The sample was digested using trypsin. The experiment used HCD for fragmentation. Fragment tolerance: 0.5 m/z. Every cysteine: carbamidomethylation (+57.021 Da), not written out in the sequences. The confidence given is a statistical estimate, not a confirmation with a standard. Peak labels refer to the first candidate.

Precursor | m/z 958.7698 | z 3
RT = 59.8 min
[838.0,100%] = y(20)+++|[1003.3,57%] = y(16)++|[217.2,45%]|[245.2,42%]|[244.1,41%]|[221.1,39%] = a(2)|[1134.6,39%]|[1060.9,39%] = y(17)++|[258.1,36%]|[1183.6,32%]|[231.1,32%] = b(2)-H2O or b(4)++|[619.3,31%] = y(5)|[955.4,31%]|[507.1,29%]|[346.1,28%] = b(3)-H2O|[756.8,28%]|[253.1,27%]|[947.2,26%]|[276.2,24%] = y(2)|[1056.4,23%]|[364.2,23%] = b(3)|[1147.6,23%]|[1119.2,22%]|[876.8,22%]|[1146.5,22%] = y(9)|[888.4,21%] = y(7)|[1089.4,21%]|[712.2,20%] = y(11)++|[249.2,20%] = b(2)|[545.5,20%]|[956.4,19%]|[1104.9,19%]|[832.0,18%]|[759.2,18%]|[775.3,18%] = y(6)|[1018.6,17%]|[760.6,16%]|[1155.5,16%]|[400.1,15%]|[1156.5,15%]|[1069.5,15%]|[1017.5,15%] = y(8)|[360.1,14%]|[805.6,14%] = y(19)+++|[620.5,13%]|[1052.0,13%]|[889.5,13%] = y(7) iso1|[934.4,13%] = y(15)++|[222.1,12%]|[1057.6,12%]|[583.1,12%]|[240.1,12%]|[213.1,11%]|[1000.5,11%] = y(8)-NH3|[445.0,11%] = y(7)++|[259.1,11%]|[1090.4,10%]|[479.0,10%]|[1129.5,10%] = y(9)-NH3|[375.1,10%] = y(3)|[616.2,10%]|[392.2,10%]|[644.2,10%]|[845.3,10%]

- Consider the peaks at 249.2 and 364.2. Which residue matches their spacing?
  The distance between the peaks is 115.0, which fits the residue mass of aspartate (D), 115.0.

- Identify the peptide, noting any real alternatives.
  FTDPFFDHDTNDFEEELRPFVEK - firm

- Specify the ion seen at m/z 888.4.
  m/z 888.4 is assigned as y(7), that is, the last 7 residues (LRPFVEK), charge 1+.

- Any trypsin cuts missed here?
  Zero.